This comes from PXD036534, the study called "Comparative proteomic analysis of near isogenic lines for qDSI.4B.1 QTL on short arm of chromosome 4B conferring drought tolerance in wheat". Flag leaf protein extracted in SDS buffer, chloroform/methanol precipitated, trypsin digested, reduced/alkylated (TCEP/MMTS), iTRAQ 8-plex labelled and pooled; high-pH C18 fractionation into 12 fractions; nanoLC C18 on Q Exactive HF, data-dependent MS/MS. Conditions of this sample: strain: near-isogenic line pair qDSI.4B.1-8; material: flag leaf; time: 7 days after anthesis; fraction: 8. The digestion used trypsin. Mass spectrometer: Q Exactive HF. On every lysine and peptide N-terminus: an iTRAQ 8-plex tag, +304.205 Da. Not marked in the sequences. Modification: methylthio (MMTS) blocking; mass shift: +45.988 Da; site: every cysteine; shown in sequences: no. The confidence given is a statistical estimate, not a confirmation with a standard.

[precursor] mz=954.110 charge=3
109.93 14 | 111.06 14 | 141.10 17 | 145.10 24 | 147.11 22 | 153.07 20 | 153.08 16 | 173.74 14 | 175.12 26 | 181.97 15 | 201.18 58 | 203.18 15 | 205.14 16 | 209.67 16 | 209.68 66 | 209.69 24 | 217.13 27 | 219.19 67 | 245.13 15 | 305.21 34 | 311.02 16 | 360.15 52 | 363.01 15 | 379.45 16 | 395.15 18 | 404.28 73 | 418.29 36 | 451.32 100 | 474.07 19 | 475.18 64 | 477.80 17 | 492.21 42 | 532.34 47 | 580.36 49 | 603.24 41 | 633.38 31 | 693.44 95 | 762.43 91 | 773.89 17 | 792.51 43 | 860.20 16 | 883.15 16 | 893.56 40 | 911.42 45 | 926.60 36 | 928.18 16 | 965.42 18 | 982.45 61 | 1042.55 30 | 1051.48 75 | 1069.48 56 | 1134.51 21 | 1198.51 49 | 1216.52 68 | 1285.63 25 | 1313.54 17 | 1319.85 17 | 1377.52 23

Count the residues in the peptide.
A total of 19 residues.

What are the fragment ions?
451.32 y1 +K
580.36 y2 +E
693.44 y3 +L
792.51 y4 +V
893.56 y5 +T
1042.55 y6 +C
1285.63 y8 +DQ
404.28 b1 +V
532.34 b2 +Q
633.38 b3 +T
762.43 b4 +E
911.42 b5 +C
982.45 b6 +A
1069.48 b7 +S
1216.52 b8 +M[+15.9949]
965.42 b6-NH3
1051.48 b7-H2O
1198.51 b8-H2O
217.13 int(PF-CO)
245.13 int(PF)
360.15 int(PFD)
475.18 int(PFDD)
603.24 int(PFDDQ)
305.21 cleaved tag

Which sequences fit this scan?
VQTECASM[+15.9949]PFDDQCTVLEK (near certain)

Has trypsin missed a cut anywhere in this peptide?
Missed sites: 0.

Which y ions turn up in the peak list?
y1, y2, y3, y4, y5, y6 and y8.

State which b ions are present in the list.
b1, b2, b3, b4, b5, b6, b7 and b8.

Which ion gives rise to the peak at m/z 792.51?
Ion: y4. m/z: 792.51. Corresponds to the last 4 residues (VLEK), charge 1+.